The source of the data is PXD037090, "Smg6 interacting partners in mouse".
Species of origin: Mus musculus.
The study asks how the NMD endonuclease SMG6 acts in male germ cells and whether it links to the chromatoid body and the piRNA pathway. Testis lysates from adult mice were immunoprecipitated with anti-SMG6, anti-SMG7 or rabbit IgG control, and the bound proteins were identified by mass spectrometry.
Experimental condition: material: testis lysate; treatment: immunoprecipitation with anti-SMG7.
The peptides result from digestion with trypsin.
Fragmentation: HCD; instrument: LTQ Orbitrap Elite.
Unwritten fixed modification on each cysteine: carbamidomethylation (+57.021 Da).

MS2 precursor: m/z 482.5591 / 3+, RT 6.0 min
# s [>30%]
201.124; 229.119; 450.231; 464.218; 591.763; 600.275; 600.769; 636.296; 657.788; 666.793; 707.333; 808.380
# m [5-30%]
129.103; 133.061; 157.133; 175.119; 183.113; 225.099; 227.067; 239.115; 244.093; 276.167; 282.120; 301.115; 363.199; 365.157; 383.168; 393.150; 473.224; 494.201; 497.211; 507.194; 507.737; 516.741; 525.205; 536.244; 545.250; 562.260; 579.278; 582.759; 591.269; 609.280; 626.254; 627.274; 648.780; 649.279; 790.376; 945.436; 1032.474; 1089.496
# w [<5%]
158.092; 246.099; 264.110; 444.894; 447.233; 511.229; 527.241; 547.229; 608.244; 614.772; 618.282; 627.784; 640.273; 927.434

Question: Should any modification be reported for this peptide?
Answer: No reportable modification.

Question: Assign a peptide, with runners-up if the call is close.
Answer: IDQGSHTAGESSTR
Certainty: almost certain

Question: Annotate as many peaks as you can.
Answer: 158.092: y1-NH3+, 175.119: y1+, 201.124: a2+, 225.099: int SH, 229.119: b2+, 239.115: int HT, 244.093: int DQ, 264.110: int GSH-H2O, 276.167: y2+, 282.120: int GSH, 301.115: int DQG, 363.199: y3+, 383.168: int GSHT, 450.231: y4+, 464.218: y9-H2O++, 473.224: y9++, 507.737: y10-H2O++, 516.741: y10++, 536.244: y11-H2O++, 545.250: y11++, 579.278: y5+, 600.275: y12-H2O++, 600.769: y12-NH3++, 609.280: y12++, 618.282: y6-H2O+, 627.274: b13-H2O++, 636.296: y6+, 657.788: y13-H2O++, 666.793: y13++, 707.333: y7+, 790.376: y8-H2O+, 808.380: y8+, 927.434: y9-H2O+, 945.436: y9+, 1032.474: y10+, 1089.496: y11+

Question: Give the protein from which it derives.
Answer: Tyrosyl-DNA phosphodiesterase 1 (Tdp1, Q8BJ37), residues 306 to 319.

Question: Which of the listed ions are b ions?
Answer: b2.

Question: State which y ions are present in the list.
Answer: y1, y2, y3, y4, y5, y6, y7, y8, y9, y10, y11, y12 and y13.